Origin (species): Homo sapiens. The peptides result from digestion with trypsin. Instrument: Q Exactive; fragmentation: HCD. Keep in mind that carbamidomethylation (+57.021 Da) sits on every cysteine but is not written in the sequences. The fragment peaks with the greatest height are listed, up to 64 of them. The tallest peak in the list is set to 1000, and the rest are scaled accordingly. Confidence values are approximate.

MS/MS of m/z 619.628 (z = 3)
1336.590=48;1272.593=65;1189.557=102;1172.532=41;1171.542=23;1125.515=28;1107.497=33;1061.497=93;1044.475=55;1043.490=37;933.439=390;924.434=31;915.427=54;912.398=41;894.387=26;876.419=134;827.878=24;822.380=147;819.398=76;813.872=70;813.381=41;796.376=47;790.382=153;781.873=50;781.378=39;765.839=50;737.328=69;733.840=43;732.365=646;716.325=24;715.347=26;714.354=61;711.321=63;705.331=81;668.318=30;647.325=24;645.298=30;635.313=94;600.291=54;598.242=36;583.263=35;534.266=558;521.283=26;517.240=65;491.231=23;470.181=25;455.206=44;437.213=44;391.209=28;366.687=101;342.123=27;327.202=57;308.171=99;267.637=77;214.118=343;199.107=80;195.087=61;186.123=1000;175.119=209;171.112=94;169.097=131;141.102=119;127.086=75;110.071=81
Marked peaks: 110.071 is imm H | 171.112 is internal-LG | 175.119 is y1 | 186.123 is a2 | 195.087 is internal-GH | 199.107 is internal-PT | 214.118 is b2 | 267.637 is y4++ | 308.171 is internal-LGH | 327.202 is b3 | 342.123 is internal-GHM(+15.99) | 366.687 is y6++ | 437.213 is y3 | 455.206 is internal-LGHM(+15.99) | 470.181 is internal-GHM(+15.99)Q | 491.231 is b9++ | 517.240 is y4-NH3 | 521.283 is b5 | 534.266 is y4 | 635.313 is y5 | 668.318 is b6 | 705.331 is y13-CH4SO++ | 714.354 is y6-H2O | 732.365 is y6 | 733.840 is y14-CH4SO++ | 737.328 is y13++ | 765.839 is y14++ | 790.382 is y15-CH4SO++ | 796.376 is b7 | 813.381 is y15-H2O++ | 813.872 is y15-NH3++ | 819.398 is y7 | 822.380 is y15++ | 876.419 is y8 | 915.427 is y9-H2O | 924.434 is b8 | 933.439 is y9 | 1043.490 is y10-H2O | 1044.475 is y10-NH3 | 1061.497 is y10 | 1107.497 is b11-H2O | 1125.515 is b11 | 1171.542 is y11-H2O | 1172.532 is y11-NH3 | 1189.557 is y11 | 1272.593 is y12-CH4SO | 1336.590 is y12
Best candidate: NVLGHM(+15.99)QQGGSPTPFDR (very high, 99%)
Calculated mass: 1855.8635 Da; Bond coverage: 14 of 16; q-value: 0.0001; Taxon: Homo sapiens; Order taken from the database: N1-V2, F15-D16